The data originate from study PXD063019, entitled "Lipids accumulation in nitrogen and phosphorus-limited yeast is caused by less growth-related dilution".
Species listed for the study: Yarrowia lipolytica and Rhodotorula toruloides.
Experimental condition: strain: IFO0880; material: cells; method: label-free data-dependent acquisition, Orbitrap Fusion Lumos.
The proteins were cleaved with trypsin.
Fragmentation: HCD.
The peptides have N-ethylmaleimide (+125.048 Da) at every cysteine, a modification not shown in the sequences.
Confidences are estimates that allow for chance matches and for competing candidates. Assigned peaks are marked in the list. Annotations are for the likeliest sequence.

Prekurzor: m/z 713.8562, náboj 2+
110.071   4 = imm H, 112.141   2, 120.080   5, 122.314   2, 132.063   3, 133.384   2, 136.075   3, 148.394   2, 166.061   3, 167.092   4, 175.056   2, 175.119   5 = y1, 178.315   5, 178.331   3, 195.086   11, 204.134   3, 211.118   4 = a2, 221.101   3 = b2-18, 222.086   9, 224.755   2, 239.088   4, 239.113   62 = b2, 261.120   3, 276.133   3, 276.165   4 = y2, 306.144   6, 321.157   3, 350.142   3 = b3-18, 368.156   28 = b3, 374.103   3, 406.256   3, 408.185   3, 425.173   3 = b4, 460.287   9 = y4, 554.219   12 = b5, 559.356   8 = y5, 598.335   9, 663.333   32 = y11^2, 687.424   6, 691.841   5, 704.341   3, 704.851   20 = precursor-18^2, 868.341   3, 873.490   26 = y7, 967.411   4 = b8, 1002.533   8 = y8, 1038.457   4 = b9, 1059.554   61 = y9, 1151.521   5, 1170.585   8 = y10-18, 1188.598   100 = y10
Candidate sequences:
1. THEGEWQVALTR	99%
Modifications: none | Chemical formula: C62H95N19O20 | Theoretical neutral mass: 1425.7001 Da | Intensity explained: 77% | Cleavages seen: 10 of 11 | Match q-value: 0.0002